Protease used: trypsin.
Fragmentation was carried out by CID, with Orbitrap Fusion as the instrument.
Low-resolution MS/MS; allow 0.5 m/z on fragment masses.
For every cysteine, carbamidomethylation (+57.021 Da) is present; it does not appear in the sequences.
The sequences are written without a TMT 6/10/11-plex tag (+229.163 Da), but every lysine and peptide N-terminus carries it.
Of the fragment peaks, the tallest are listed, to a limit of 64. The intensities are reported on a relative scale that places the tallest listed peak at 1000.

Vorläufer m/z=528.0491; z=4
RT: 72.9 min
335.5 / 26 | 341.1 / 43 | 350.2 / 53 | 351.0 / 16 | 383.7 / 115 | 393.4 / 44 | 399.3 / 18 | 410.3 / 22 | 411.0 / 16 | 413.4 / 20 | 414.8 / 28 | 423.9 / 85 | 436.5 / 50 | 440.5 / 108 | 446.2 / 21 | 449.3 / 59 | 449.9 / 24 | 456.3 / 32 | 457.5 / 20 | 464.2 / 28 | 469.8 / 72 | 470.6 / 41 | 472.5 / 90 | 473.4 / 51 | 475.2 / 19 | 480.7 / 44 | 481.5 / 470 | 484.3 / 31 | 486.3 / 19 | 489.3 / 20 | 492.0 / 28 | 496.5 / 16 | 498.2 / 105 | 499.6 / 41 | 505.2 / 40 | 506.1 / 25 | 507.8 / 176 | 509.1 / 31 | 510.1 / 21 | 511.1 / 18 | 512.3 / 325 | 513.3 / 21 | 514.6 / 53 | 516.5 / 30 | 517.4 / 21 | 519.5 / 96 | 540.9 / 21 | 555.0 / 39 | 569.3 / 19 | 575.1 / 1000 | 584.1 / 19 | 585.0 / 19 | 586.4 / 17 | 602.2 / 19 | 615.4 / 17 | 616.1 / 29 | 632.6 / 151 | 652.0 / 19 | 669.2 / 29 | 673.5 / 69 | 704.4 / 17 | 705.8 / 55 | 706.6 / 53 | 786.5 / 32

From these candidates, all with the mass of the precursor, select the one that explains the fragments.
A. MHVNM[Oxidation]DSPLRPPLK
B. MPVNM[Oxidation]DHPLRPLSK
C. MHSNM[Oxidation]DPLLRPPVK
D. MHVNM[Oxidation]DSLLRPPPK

C, peptide MHSNM[Oxidation]DPLLRPPVK.

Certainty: 0.90
Next best: M[Oxidation]HSNMDPLLRPPVK 0.05
Ion assignments under the best match: 383.7 y8^3, 423.9 b5^2, 481.5 b6^2, 498.2 b2, 575.1 y8^2, 632.6 y9^2